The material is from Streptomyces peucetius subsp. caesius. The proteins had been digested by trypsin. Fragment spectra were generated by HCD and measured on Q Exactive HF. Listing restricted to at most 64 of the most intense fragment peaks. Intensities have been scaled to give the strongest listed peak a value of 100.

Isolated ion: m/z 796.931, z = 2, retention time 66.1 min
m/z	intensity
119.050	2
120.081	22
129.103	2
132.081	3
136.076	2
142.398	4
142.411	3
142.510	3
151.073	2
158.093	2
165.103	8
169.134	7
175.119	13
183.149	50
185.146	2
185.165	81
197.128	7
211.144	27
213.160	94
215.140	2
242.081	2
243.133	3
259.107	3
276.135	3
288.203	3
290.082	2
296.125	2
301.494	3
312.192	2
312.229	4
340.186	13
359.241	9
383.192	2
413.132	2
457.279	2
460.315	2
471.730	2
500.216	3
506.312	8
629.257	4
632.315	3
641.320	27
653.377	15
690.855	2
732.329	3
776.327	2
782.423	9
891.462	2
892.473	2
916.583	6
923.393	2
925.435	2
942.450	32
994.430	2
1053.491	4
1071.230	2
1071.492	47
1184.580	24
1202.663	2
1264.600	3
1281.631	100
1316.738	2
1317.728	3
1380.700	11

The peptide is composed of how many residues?
The peptide has 13 residues.

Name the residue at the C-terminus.
Arginine (R)

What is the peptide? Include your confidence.
VIVPLEC(+57.02)EFFALR (confidence 99%)

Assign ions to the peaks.
175.119 = y1+; 288.203 = y2+; 359.241 = y3+; 506.312 = y4+; 653.377 = y5+; 782.423 = y6+; 942.450 = y7+; 471.730 = y7++; 1071.492 = y8+; 1184.580 = y9+; 1281.631 = y10+; 641.320 = y10++; 1380.700 = y11+; 690.855 = y11++; 213.160 = b2+; 312.229 = b3+; 158.093 = y1-NH3+; 1053.491 = y8-H2O+; 1264.600 = y10-NH3+; 632.315 = y10-H2O++; 185.165 = a2+; 169.134 = VP-CO internal; 183.149 = PL-CO internal; 197.128 = VP internal; 211.144 = PL internal; 215.140 = LE-CO internal; 243.133 = LE internal; 290.082 = EC(+57.02) internal; 340.186 = PLE internal; 500.216 = PLEC(+57.02) internal; 629.257 = PLEC(+57.02)E internal; 776.327 = PLEC(+57.02)EF internal; 120.081 = Imm-F

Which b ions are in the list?
b2 and b3.